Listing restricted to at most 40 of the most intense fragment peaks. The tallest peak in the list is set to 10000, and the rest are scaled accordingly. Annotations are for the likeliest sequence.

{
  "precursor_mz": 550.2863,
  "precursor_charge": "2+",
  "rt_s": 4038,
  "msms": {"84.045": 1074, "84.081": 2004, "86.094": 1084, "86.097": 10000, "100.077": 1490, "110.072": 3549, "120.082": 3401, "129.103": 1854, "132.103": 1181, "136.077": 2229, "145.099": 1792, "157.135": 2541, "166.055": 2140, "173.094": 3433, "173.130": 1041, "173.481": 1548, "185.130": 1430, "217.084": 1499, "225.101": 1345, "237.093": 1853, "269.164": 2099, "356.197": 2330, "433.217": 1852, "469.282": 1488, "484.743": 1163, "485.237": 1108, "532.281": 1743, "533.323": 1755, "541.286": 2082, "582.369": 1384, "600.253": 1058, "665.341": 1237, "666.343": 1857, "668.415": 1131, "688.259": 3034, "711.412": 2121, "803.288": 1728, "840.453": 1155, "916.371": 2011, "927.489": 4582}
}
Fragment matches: L/I immonium = 86.10, y8 = 927.49, H immonium = 110.07, b2 = 173.09, y3 = 356.20, y6 = 711.41, y2 = 269.16, p-H2O++ = 541.29, a2 = 145.10, internal-SE = 217.08, y4 = 469.28, y5 = 582.37, internal-SH = 225.10, y1 = 132.10, b9++ = 484.74, y7 = 840.45, E-H2O immonium = 84.05
Rank 1: ATSEELLSHL
Assignment confidence: 99%
Other contenders: none close
Formula: C47H78N12O18 | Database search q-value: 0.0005 | Observed mass: 1098.558 Da | Stretches of unproven order: A1-T2

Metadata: Species of origin: Homo sapiens. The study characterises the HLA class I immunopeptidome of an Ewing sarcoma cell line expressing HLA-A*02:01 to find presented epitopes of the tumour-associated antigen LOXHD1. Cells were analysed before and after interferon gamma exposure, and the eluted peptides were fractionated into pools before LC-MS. Conditions of this sample: run type: fraction series; strain: SK-N-MC expressing HLA-A*02:01; material: cells; health: Ewing sarcoma; treatment: interferon gamma; dose: 100 IU/mL; time: 24 h; extract: HLA class I peptides (bb7.2 immunoprecipitation); fraction: 4. Digestion enzyme: none used. Instrument: Orbitrap Fusion; fragmentation: HCD.